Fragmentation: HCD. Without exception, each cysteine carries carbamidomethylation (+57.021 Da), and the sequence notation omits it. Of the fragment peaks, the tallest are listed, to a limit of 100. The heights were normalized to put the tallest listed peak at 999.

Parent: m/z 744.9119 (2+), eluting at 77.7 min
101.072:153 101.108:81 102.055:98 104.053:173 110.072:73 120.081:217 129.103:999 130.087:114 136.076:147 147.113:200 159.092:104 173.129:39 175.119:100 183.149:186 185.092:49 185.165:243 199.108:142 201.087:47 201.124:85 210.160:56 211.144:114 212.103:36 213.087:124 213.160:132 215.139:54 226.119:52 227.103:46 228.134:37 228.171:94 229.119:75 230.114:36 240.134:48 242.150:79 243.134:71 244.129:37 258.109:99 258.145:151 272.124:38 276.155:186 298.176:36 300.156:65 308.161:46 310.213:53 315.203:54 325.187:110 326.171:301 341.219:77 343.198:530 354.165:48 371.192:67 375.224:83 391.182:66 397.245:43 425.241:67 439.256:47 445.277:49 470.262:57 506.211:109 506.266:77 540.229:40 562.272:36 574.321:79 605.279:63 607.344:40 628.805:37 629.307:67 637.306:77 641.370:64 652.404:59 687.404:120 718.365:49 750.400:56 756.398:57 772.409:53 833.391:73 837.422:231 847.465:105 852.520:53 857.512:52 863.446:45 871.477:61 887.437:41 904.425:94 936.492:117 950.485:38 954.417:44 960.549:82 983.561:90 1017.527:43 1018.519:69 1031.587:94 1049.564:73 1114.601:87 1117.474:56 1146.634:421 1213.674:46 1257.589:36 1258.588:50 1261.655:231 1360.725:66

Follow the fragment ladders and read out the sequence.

Precursor m/z = 744.9119, charge = 2+, neutral mass = 1487.809 Da.

y series read C-terminus first; origin at water plus a proton (19.018):
y1 147.113: +128.095 = K
y2 276.155: +129.042 = E
y3 375.224: +99.069 = V
y4 506.266: +131.042 = M
y5 637.306: +131.040 = M
y7 837.422: +200.116 = possibly L/I + S, or T + V (order not shown)
y8 936.492: +99.070 = V
y10 1146.634: +210.142 = possibly L/I + P (order not shown)
y11 1261.655: +115.021 = D
y12 1360.725: +99.070 = V
Difference between MH+ and the last y ion: 128.09 = K

b series (read from the N-terminus; start 1.007, a proton):
b2 228.171: +227.164 = possibly K + V (order not shown)
b3 343.198: +115.027 = D
b? 652.404: +309.206 = residues left unassigned
b? 852.520: +200.116 = possibly L/I + S, or T + V (order not shown)
b? 983.561: +131.041 = M
b? 1114.601: +131.040 = M
b? 1213.674: +99.073 = V
What is left from the last b ion to MH+ less water: 257.13 = possibly A + W, or E + K, or R + T (order not shown)

So far the sequence reads KVD[gap 210.142]V[gap 200.116]MMVEK, with masses in place of the unread parts.

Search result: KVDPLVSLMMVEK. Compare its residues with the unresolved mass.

- PL: calculated 210.137, observed 210.142
- SL: calculated 200.116, observed 200.116
Total: 1487.809 Da calculated, 1487.809 Da from the precursor.

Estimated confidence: high, 99%
Identified fragments:
mz,ion
147.113,y(1)
276.155,y(2)
375.224,y(3)
506.266,y(4)
637.306,y(5)
837.422,y(7)
936.492,y(8)
1146.634,y(10)
1261.655,y(11)
1360.725,y(12)
228.171,b(2)
343.198,b(3)
652.404,b(6)
852.520,b(8)
983.561,b(9)
1114.601,b(10)
1213.674,b(11)
607.344,b(11)(2+)
129.103,y(1)-H2O
130.087,y(1)-NH3
258.145,y(2)-H2O
210.160,b(2)-H2O
211.144,b(2)-NH3
325.187,b(3)-H2O
326.171,b(3)-NH3
101.108,a(1)
315.203,a(3)
310.213,int. PLV
397.245,int. PLVS
425.241,int. VDPL
641.370,int. PLVSLM
102.055,imm. E
104.053,imm. M
Likely interfering peptide: VLQELADLVDDKE/2 at m/z 743.88, with b(2) 213.160, b(3) 341.219, y(3) 391.182, b(4) 470.262, y(4) 506.211, y(5) 605.279, y(6) 718.365, y(7) 833.391, y(8) 904.425